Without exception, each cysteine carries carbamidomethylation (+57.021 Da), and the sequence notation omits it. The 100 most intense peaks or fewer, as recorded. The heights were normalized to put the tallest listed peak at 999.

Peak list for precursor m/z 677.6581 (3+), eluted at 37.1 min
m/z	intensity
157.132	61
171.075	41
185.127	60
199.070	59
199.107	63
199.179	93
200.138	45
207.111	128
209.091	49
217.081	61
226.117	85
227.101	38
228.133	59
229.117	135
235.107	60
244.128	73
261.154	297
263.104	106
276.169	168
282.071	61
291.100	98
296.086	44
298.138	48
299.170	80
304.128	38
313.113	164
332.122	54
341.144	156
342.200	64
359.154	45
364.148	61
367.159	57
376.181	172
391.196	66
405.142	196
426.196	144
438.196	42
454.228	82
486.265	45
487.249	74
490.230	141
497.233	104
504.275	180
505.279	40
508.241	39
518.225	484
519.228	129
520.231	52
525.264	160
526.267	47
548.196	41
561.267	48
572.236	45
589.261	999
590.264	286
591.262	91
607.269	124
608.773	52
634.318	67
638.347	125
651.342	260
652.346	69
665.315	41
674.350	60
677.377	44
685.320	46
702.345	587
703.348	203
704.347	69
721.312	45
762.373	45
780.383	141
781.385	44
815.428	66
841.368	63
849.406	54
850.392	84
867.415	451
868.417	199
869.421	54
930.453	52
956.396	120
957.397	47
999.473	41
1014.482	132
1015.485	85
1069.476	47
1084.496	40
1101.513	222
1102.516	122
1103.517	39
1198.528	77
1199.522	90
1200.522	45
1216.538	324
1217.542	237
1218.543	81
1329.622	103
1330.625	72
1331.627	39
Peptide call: M[Oxidation]E[Methyl]NLALIDSFSEFKDNK
Confidence in the match: 90%
PTMs: oxidation on M1 and methylation on E2 | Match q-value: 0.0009 | Observed mass: 2029.952 Da | Residues whose order the peaks leave open: M1-E2, N16-K17
Interpreted peaks: int(LA-CO) (157.132), int(LA) (185.127), int(SE-H2O) (199.070), int(NL-CO) (200.138), int(SF-CO) (207.111), int(SE) (217.081), b2-CH4SO+ (227.101), int(NL) (228.133), int(ID) (229.117), int(SF) (235.107), y2-NH3+ (244.128), y2+ (261.154), a2+ (263.104), int(FK) (276.169), b2+ (291.100), int(NLA) (299.170), b3-CH4SO+ (341.144), int(LID) (342.200), y3-NH3+ (359.154), int(FSE) (364.148), y3+ (376.181), int(FKD) (391.196), b3+ (405.142), b4-CH4SO+ (454.228), y4-H2O+ (486.265), y4-NH3+ (487.249), a4+ (490.230), y4+ (504.275), y4+ iso1 (505.279), b4+ (518.225), b4+ iso1 (519.228), b4+ iso2 (520.231), b5-CH4SO+ (525.264), b5-CH4SO+ iso1 (526.267), a5+ (561.267), b5-NH3+ (572.236), b5+ (589.261), b5+ iso1 (590.264), b5+ iso2 (591.262), y10++ (608.773), y5-NH3+ (634.318), b6-CH4SO+ (638.347), y5+ (651.342), y5+ iso1 (652.346), y11++ (665.315), a6+ (674.350), b6-NH3+ (685.320), b6+ (702.345), b6+ iso1 (703.348), b6+ iso2 (704.347), y6-H2O+ (762.373), y6+ (780.383), y6+ iso1 (781.385), b7+ (815.428), y7-H2O+ (849.406), y7-NH3+ (850.392), y7+ (867.415), y7+ iso1 (868.417), y7+ iso2 (869.421), b8+ (930.453), b9-H2O+ (999.473), y8+ (1014.482), y8+ iso1 (1015.485), y9-NH3+ (1084.496), y9+ (1101.513), y9+ iso1 (1102.516), y9+ iso2 (1103.517), y10-H2O+ (1198.528), y10-NH3+ (1199.522), y10-NH3+ iso1 (1200.522), y10+ (1216.538), y10+ iso1 (1217.542), y10+ iso2 (1218.543), y11+ (1329.622), y11+ iso1 (1330.625), y11+ iso2 (1331.627)

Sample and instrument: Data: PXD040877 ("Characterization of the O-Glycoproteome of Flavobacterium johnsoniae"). The analysed material came from Flavobacterium johnsoniae UW101. Recorded for this sample: strain: UW101; material: soluble fraction; extract: SDS-PAGE gel bands, trypsin digest. Digested with trypsin. Tandem mass spectra were obtained on Orbitrap Fusion Lumos.